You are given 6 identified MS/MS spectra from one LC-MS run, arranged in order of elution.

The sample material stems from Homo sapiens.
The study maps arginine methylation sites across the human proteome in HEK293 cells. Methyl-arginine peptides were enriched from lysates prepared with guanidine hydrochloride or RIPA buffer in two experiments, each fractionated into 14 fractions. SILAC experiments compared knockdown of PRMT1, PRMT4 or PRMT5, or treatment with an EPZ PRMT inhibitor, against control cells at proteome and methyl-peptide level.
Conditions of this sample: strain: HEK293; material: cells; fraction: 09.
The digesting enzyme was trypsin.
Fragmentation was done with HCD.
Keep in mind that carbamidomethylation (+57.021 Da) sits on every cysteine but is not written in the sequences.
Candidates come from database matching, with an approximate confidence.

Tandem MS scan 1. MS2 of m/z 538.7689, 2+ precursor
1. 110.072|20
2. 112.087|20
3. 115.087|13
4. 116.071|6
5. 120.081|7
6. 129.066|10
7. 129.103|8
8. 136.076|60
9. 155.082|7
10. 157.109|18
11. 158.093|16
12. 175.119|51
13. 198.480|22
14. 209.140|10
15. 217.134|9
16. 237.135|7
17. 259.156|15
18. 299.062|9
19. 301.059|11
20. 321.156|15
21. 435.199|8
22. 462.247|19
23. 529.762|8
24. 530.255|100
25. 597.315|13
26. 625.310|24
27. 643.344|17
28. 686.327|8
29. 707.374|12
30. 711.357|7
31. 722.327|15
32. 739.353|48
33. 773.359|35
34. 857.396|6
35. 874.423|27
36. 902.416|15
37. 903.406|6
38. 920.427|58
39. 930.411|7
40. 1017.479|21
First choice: RFSAYNYR
Est. probability: 0.99
Modifications: none
Backbone bonds with an ion: 7 of 7
Observed mass: 1075.523 Da
Stretches of unproven order: none
Ions assigned:
1. 110.072|20 unknown
2. 112.087|20 Imm-R-NH3
3. 115.087|13 unknown
4. 116.071|6 unknown
5. 120.081|7 Imm-F
6. 129.066|10 unknown
7. 129.103|8 unknown
8. 136.076|60 Imm-Y
9. 155.082|7 unknown
10. 157.109|18 y1-H2O
11. 158.093|16 y1-NH3
12. 175.119|51 y1
13. 198.480|22 unknown
14. 209.140|10 unknown
15. 217.134|9 unknown
16. 237.135|7 unknown
17. 259.156|15 unknown
18. 299.062|9 unknown
19. 301.059|11 unknown
20. 321.156|15 y2-NH3
21. 435.199|8 y3-NH3
22. 462.247|19 b4
23. 529.762|8 p-H2O++
24. 530.255|100 p-NH3++
25. 597.315|13 a5
26. 625.310|24 b5
27. 643.344|17 unknown
28. 686.327|8 y5
29. 707.374|12 unknown
30. 711.357|7 a6
31. 722.327|15 b6-NH3
32. 739.353|48 b6
33. 773.359|35 y6
34. 857.396|6 unknown
35. 874.423|27 a7
36. 902.416|15 b7
37. 903.406|6 y7-NH3
38. 920.427|58 y7
39. 930.411|7 unknown
40. 1017.479|21 unknown

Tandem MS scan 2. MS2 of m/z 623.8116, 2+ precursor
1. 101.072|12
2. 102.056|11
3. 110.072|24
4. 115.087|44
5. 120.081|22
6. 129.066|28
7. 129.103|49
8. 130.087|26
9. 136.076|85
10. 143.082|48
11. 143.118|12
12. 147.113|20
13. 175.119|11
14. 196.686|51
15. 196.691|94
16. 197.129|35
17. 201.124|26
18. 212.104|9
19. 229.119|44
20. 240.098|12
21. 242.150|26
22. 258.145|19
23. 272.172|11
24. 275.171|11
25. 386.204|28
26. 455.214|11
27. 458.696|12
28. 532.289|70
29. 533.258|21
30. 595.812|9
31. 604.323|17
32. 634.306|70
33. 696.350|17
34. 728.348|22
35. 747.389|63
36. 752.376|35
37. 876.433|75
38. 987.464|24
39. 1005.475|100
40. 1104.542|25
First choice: AAVEQ(deam)LTEEQK
Est. probability: 0.99
Modifications: deamidation on Q5
Backbone bonds with an ion: 8 of 10
Observed mass: 1245.609 Da
Stretches of unproven order: none
Ions assigned:
1. 101.072|12 Imm-Q
2. 102.056|11 Imm-E
3. 110.072|24 unknown
4. 115.087|44 a2
5. 120.081|22 unknown
6. 129.066|28 unknown
7. 129.103|49 y1-H2O
8. 130.087|26 y1-NH3
9. 136.076|85 unknown
10. 143.082|48 b2
11. 143.118|12 unknown
12. 147.113|20 y1
13. 175.119|11 unknown
14. 196.686|51 unknown
15. 196.691|94 unknown
16. 197.129|35 unknown
17. 201.124|26 internal-VE-CO
18. 212.104|9 unknown
19. 229.119|44 internal-VE
20. 240.098|12 unknown
21. 242.150|26 b3
22. 258.145|19 y2-NH3
23. 272.172|11 unknown
24. 275.171|11 y2
25. 386.204|28 y3-H2O
26. 455.214|11 unknown
27. 458.696|12 unknown
28. 532.289|70 unknown
29. 533.258|21 y4
30. 595.812|9 unknown
31. 604.323|17 unknown
32. 634.306|70 y5
33. 696.350|17 unknown
34. 728.348|22 unknown
35. 747.389|63 y6
36. 752.376|35 unknown
37. 876.433|75 y7
38. 987.464|24 y8-H2O
39. 1005.475|100 y8
40. 1104.542|25 y9

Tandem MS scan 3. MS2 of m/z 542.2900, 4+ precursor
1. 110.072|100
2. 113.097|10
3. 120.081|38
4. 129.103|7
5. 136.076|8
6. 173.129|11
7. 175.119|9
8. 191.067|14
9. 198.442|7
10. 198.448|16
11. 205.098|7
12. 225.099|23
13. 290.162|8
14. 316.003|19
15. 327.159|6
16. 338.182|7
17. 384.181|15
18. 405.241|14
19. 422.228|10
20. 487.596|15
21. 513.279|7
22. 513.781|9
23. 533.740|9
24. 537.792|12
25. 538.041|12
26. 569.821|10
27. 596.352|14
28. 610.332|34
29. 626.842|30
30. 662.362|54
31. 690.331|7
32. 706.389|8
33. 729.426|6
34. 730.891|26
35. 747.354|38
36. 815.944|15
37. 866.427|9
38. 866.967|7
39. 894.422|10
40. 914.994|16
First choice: HSIPTGLHANLSEGRPVGPAR
Est. probability: 0.90
Modifications: none
Backbone bonds with an ion: 11 of 20
Observed mass: 2165.131 Da
Stretches of unproven order: H1-S2, P4-T5, G6-L7, S12-E13, G14-R15, P16-A20
Ions assigned:
1. 110.072|100 Imm-H
2. 113.097|10 unknown
3. 120.081|38 unknown
4. 129.103|7 unknown
5. 136.076|8 unknown
6. 173.129|11 unknown
7. 175.119|9 y1
8. 191.067|14 unknown
9. 198.442|7 unknown
10. 198.448|16 unknown
11. 205.098|7 unknown
12. 225.099|23 b2
13. 290.162|8 unknown
14. 316.003|19 unknown
15. 327.159|6 unknown
16. 338.182|7 b3
17. 384.181|15 unknown
18. 405.241|14 y8++
19. 422.228|10 b8++
20. 487.596|15 y14+++
21. 513.279|7 y10++
22. 513.781|9 unknown
23. 533.740|9 unknown
24. 537.792|12 p-H2O++++
25. 538.041|12 p-NH3++++
26. 569.821|10 y11++
27. 596.352|14 y6
28. 610.332|34 y18+++
29. 626.842|30 y12++
30. 662.362|54 y13++
31. 690.331|7 unknown
32. 706.389|8 b7
33. 729.426|6 unknown
34. 730.891|26 y14++
35. 747.354|38 unknown
36. 815.944|15 y16++
37. 866.427|9 unknown
38. 866.967|7 unknown
39. 894.422|10 unknown
40. 914.994|16 y18++

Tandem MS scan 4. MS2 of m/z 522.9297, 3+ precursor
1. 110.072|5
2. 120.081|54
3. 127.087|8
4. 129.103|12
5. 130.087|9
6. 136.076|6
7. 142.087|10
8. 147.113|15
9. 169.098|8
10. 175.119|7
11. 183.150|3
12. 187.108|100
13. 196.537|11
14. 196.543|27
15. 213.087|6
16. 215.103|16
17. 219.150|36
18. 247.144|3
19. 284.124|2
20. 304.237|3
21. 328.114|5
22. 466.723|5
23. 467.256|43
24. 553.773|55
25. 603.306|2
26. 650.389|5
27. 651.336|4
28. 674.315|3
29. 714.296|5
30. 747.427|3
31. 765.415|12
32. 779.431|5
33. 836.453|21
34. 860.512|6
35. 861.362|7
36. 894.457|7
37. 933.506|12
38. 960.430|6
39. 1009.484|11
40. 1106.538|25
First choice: DVFVPDDKQ(deam)EFVK
Est. probability: 0.99
Modifications: deamidation on Q9
Backbone bonds with an ion: 8 of 12
Observed mass: 1565.767 Da
Stretches of unproven order: D1-V2, Q9-V12
Ions assigned:
1. 110.072|5 unknown
2. 120.081|54 Imm-F
3. 127.087|8 unknown
4. 129.103|12 y1-H2O
5. 130.087|9 y1-NH3
6. 136.076|6 unknown
7. 142.087|10 unknown
8. 147.113|15 y1
9. 169.098|8 unknown
10. 175.119|7 unknown
11. 183.150|3 unknown
12. 187.108|100 a2
13. 196.537|11 unknown
14. 196.543|27 unknown
15. 213.087|6 internal-PD
16. 215.103|16 b2
17. 219.150|36 internal-VF-CO
18. 247.144|3 internal-VF
19. 284.124|2 unknown
20. 304.237|3 unknown
21. 328.114|5 internal-PDD
22. 466.723|5 unknown
23. 467.256|43 unknown
24. 553.773|55 y9++
25. 603.306|2 y10++
26. 650.389|5 unknown
27. 651.336|4 y5
28. 674.315|3 unknown
29. 714.296|5 internal-PDDKQ(deam)E
30. 747.427|3 unknown
31. 765.415|12 unknown
32. 779.431|5 y6
33. 836.453|21 unknown
34. 860.512|6 unknown
35. 861.362|7 unknown
36. 894.457|7 y7
37. 933.506|12 unknown
38. 960.430|6 unknown
39. 1009.484|11 y8
40. 1106.538|25 y9
Probable co-eluting peptide: IPADTFAALK/2 at m/z 523.80, with y6 650.39, y7 765.42, y8 836.45, y9 933.51

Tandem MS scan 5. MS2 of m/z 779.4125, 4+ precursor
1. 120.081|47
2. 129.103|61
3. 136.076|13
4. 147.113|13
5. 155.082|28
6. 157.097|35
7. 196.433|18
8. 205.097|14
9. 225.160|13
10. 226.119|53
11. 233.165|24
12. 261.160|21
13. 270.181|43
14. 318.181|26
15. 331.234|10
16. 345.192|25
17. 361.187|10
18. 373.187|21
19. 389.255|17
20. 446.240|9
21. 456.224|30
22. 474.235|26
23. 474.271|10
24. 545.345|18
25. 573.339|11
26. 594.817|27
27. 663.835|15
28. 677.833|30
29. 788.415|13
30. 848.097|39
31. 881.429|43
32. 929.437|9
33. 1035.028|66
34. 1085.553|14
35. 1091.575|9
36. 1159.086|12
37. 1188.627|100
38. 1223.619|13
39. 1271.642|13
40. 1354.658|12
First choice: GVLFGVPGAFTPGCSKTHLPGFVEQAEALK
Est. probability: 0.90
Modifications: only the fixed ones
Backbone bonds with an ion: 12 of 29
Observed mass: 3113.621 Da
Stretches of unproven order: G1-V2, F4-G5, P7-A9, P12-L19, G21-V23, E24-E27, A28-L29
Ions assigned:
1. 120.081|47 Imm-F
2. 129.103|61 a2
3. 136.076|13 unknown
4. 147.113|13 y1
5. 155.082|28 internal-PG
6. 157.097|35 b2
7. 196.433|18 unknown
8. 205.097|14 internal-FG
9. 225.160|13 unknown
10. 226.119|53 internal-PGA
11. 233.165|24 internal-LF-CO
12. 261.160|21 internal-LF
13. 270.181|43 b3
14. 318.181|26 internal-LFG
15. 331.234|10 y3
16. 345.192|25 unknown
17. 361.187|10 unknown
18. 373.187|21 internal-PGAF
19. 389.255|17 unknown
20. 446.240|9 unknown
21. 456.224|30 unknown
22. 474.235|26 internal-PGAFT
23. 474.271|10 b5
24. 545.345|18 a6
25. 573.339|11 b6
26. 594.817|27 y11++
27. 663.835|15 unknown
28. 677.833|30 unknown
29. 788.415|13 y7
30. 848.097|39 y24+++
31. 881.429|43 unknown
32. 929.437|9 unknown
33. 1035.028|66 y19++
34. 1085.553|14 y20++
35. 1091.575|9 y10
36. 1159.086|12 y21++
37. 1188.627|100 y11
38. 1223.619|13 unknown
39. 1271.642|13 y24++
40. 1354.658|12 unknown

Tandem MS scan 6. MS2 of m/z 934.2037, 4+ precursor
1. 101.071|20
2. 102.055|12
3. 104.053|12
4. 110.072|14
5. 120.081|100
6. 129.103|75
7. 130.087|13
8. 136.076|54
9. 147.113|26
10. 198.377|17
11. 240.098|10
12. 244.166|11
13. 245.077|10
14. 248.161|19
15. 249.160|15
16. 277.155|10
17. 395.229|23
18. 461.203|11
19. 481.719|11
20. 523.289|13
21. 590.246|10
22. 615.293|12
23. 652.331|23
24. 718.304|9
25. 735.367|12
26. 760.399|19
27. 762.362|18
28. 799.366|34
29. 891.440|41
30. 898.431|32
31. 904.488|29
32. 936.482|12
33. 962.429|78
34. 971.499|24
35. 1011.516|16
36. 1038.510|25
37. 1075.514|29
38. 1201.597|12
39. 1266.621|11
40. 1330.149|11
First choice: YLKPSGNMFPTIGDVHLAPFTDEQLYM(ox)EQFTK
Est. probability: 0.90
Modifications: oxidation on M27
Backbone bonds with an ion: 14 of 31
Observed mass: 3732.786 Da
Stretches of unproven order: Y1-L2, K3-N7, P10-A18, P19-D22, E23-Q24
Ions assigned:
1. 101.071|20 Imm-Q
2. 102.055|12 Imm-E
3. 104.053|12 Imm-M
4. 110.072|14 Imm-H
5. 120.081|100 Imm-F
6. 129.103|75 y1-H2O
7. 130.087|13 y1-NH3
8. 136.076|54 Imm-Y
9. 147.113|26 y1
10. 198.377|17 unknown
11. 240.098|10 unknown
12. 244.166|11 unknown
13. 245.077|10 internal-DE
14. 248.161|19 y2
15. 249.160|15 a2
16. 277.155|10 b2
17. 395.229|23 y3
18. 461.203|11 internal-PFTD
19. 481.719|11 y7++
20. 523.289|13 y4
21. 590.246|10 internal-PFTDE
22. 615.293|12 unknown
23. 652.331|23 y5
24. 718.304|9 internal-PFTDEQ
25. 735.367|12 y6-CH4SO
26. 760.399|19 b7
27. 762.362|18 unknown
28. 799.366|34 y6
29. 891.440|41 b8
30. 898.431|32 y7-CH4SO
31. 904.488|29 unknown
32. 936.482|12 unknown
33. 962.429|78 y7
34. 971.499|24 b18++
35. 1011.516|16 b19-NH3++
36. 1038.510|25 b9
37. 1075.514|29 y8
38. 1201.597|12 b22++
39. 1266.621|11 unknown
40. 1330.149|11 b24++